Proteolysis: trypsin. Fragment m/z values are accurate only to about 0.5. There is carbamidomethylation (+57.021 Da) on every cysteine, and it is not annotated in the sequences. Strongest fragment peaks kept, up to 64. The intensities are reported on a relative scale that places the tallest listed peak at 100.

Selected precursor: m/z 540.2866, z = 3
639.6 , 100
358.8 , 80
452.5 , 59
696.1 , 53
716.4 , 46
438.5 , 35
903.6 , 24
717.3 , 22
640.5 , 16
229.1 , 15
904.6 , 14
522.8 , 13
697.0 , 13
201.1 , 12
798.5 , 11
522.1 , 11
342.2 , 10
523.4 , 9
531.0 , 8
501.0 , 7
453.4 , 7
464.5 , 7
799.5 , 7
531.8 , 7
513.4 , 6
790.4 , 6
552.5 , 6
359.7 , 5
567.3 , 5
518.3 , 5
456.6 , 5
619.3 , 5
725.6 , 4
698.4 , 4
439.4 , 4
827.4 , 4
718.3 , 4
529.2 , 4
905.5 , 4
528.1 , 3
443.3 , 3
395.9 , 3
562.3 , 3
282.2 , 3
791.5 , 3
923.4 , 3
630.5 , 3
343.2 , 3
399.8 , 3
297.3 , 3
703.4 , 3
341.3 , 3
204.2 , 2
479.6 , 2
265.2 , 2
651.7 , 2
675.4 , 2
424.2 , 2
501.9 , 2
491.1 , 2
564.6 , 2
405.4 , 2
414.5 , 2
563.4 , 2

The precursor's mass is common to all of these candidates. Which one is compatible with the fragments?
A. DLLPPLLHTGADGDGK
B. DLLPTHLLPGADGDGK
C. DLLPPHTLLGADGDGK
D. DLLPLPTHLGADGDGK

B, DLLPTHLLPGADGDGK.

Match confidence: 0.99
Labelled peaks:
ion	m/z
y13^2	639.6
y8^2	358.8
b8^2	452.5
y14^2	696.1
y8	716.4
b8	903.6
y8 M+1	717.3
b2	229.1
b8 M+1	904.6
a2	201.1
b3	342.2
b9^2	501.0
b7	790.4
y7	619.3
y6	562.3
b7 M+1	791.5
y2	204.2